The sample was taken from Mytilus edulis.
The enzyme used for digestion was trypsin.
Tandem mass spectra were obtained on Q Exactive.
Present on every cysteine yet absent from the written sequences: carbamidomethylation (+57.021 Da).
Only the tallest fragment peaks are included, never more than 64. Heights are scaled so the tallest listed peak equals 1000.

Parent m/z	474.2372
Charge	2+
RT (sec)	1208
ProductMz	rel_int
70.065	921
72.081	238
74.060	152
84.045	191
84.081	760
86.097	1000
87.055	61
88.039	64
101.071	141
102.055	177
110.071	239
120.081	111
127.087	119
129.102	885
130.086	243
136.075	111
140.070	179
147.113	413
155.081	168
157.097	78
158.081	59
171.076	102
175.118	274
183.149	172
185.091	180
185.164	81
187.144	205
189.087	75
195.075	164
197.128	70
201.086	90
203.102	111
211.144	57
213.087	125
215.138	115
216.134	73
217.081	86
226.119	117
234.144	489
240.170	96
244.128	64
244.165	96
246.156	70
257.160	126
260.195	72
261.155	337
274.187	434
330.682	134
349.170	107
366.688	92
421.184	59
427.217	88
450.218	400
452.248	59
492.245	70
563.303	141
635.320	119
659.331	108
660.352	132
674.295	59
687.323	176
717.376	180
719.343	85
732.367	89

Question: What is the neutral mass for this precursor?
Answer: Subtract 1.00728 from the m/z and multiply the result by 2: 946.460 Da.

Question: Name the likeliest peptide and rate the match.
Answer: {"ETGPITDSK": 0.99}

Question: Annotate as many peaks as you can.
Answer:
m/z 147.113: y1
m/z 234.144: y2
m/z 349.170: y3
m/z 450.218: y4
m/z 563.303: y5
m/z 660.352: y6
m/z 330.682: y6^2
m/z 717.376: y7
m/z 129.102: y1-H2O
m/z 130.086: y1-NH3
m/z 216.134: y2-H2O
m/z 213.087: b2-H2O
m/z 102.055: a1
m/z 203.102: a2
m/z 427.217: internal PITD
m/z 70.065: imm. P
m/z 74.060: imm. T
m/z 84.045: imm. E-H2O
m/z 84.081: imm. K-NH3
m/z 86.097: imm. L/I
m/z 88.039: imm. D

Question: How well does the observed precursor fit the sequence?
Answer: Using the theoretical m/z of 474.2376, one obtains an error of -0.9 ppm.

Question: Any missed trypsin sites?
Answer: It has none.

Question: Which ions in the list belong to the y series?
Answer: y1, y2, y3, y4, y5, y6 and y7.